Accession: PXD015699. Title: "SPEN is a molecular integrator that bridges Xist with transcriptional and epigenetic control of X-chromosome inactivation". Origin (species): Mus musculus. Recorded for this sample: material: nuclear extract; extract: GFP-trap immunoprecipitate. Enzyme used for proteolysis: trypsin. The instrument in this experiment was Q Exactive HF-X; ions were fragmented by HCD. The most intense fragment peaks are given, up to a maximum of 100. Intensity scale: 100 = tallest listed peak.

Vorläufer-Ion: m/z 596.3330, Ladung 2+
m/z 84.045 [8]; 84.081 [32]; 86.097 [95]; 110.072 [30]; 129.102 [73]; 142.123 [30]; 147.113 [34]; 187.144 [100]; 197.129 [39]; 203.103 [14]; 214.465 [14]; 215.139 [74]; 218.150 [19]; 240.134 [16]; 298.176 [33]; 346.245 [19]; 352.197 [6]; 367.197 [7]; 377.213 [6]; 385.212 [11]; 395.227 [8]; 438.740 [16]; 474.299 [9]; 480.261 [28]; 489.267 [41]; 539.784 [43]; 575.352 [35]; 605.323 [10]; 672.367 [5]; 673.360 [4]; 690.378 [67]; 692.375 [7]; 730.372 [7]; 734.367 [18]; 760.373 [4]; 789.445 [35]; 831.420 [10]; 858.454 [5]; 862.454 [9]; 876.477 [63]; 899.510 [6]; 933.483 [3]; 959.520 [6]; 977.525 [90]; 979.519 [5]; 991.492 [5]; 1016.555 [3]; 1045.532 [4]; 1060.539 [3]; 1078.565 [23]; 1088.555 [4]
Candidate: LTTSVDTQKAK
ID confidence: 0.99
Also possible: none close
Monoisotopic mass: 1190.6507 Da | Mass error: +0.7 ppm | Cleavages seen: 10 of 10 | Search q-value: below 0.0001 | Organism: Mus musculus | Order not fixed by the main ion series: none
Assigned peaks:
147.11	y1
218.15	y2
346.25	y3
474.30	y4
575.35	y5
690.38	y6
789.45	y7
395.23	y7^2
876.48	y8
438.74	y8^2
977.53	y9
489.27	y9^2
1078.57	y10
215.14	b2
129.10	y1-H2O
672.37	y6-H2O
959.52	y9-H2O
480.26	y9-H2O^2
197.13	b2-H2O
298.18	b3-H2O
385.21	b4-H2O
187.14	a2
203.10	internal TT
84.05	Imm-Q-NH3
84.08	Imm-K-NH3
86.10	Imm-L/I